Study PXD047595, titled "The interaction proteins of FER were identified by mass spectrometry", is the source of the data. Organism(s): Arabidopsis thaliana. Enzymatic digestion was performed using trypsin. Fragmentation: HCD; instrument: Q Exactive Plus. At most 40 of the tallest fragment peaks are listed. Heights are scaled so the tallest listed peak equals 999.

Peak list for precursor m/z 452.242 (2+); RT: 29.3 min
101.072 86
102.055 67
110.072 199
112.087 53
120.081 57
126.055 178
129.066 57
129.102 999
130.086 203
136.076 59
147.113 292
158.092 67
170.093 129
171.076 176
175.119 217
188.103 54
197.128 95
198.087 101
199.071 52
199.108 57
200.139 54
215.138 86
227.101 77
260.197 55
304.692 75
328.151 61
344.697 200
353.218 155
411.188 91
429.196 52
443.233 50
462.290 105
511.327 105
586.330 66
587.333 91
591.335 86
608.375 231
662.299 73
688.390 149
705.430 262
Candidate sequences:
#1 QSPETTIK [0.99]
PTMs: none | Formula: C38H66N10O15 | Theoretical neutral mass: 902.4709 Da | Intensity explained: 49% | Cleavages seen: 5 of 7 | Precursor neutral mass: 902.469 Da | Specificity: one end was not made by the enzyme | Order not fixed by the main ion series: Q1-S2
Interpreted peaks: 129.102 [y1-18] | 147.113 [y1] | 130.086 [y1-17] | 344.697 [y6^2] | 688.390 [y6] | 462.290 [y4] | 198.087 [b2-18] | 101.072 [a1] | 591.335 [y5] | 102.055 [immonium E] | 328.151 [int(PET)] | 260.197 [y2] | 188.103 [a2] | 199.071 [b2-17] | 429.196 [int(PETT)] | 443.233 [parent-18^2]